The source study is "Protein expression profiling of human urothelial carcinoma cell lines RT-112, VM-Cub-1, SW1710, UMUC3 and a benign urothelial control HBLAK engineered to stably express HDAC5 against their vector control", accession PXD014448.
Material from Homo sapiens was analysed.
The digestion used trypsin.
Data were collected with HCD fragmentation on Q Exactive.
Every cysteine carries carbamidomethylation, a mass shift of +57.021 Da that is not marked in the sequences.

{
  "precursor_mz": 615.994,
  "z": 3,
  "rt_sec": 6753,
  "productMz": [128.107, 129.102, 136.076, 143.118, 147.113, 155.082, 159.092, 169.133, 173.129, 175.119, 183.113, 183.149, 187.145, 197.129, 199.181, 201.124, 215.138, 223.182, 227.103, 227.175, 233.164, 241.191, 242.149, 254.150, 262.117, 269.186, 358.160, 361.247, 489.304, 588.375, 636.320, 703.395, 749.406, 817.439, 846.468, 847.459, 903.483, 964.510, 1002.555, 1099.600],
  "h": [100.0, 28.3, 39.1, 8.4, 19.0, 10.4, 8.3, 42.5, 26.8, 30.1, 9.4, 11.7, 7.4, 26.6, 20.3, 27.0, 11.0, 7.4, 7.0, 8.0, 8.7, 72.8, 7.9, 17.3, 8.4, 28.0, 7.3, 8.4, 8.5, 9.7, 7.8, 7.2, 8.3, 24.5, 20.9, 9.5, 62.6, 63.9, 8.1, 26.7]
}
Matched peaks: 903.483: y7; 175.119: y1; 1099.600: y9; 846.468: y6; 749.406: y5; 159.092: W immonium; 1002.555: y8; 636.320: y4
Suggested sequence: CTATSLIPVGPIQWFR
ID confidence: 90%
Formula: C85H132N22O22S | Explained intensity: 20% | Bonds covered: 7 of 15 | Protein match: Tyrosine-protein phosphatase non-receptor type substrate 1 (SIRPA, P78324) | Protein positions: 55-70 | Protein's organism: Homo sapiens | Residues the ladder does not order: C1-I7, Q13-F15